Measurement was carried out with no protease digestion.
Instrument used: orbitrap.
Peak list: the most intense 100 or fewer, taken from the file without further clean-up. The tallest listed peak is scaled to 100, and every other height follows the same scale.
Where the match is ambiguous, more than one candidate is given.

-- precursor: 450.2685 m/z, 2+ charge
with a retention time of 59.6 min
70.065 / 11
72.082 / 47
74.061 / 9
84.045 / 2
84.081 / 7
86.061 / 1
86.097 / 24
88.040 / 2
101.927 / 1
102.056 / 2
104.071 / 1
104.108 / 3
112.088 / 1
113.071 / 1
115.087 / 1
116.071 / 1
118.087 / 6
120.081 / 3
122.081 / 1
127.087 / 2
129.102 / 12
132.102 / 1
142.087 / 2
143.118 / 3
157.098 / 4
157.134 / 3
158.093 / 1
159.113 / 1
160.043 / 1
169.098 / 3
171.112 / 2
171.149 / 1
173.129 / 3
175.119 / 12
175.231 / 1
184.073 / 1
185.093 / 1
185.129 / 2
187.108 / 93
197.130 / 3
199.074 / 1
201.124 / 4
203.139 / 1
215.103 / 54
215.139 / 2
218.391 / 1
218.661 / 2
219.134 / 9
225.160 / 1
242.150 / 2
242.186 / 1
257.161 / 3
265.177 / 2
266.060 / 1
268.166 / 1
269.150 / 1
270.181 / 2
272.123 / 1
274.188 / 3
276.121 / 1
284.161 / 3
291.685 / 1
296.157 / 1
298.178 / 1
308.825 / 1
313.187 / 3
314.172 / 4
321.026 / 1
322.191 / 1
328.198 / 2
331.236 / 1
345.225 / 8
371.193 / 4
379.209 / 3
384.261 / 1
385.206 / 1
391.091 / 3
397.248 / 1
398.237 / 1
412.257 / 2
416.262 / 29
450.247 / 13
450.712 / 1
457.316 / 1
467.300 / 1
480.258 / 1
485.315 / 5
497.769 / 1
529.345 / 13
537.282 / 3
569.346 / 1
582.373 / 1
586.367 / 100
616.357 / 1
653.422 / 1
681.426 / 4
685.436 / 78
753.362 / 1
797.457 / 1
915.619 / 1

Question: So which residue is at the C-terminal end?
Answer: Arginine [R].

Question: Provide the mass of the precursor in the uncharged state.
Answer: Evaluating 2 × (m/z − 1.00728) gives 898.522 Da.

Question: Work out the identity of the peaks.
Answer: 175.119 (y1+) | 274.188 (y2+) | 345.225 (y3+) | 416.262 (y4+) | 529.345 (y5+) | 265.177 (y5++) | 586.367 (y6+) | 685.436 (y7+) | 215.103 (b2+) | 314.172 (b3+) | 371.193 (b4+) | 158.093 (y1-NH3+) | 257.161 (y2-NH3+) | 328.198 (y3-NH3+) | 569.346 (y6-NH3+) | 296.157 (b3-H2O+) | 88.040 (a1+) | 187.108 (a2+) | 129.102 (internal VG-CO) | 143.118 (internal GL-CO) | 157.098 (internal VG) | 157.134 (internal LA-CO) | 171.112 (internal GL) | 185.129 (internal LA) | 242.150 (internal GLA) | 270.181 (internal VGL) | 313.187 (internal GLAA) | 72.082 (Imm-V) | 86.097 (Imm-L/I) | 112.088 (Imm-R-NH3)

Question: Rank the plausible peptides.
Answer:
#1 DVVGLAAVR [confident]

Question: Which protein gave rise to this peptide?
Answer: Transmembrane protein 104 (TMEM104, Q8NE00), residues 346 to 354.

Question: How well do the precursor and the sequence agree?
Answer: Calculation gives m/z 450.2691, hence an error of -1.3 ppm.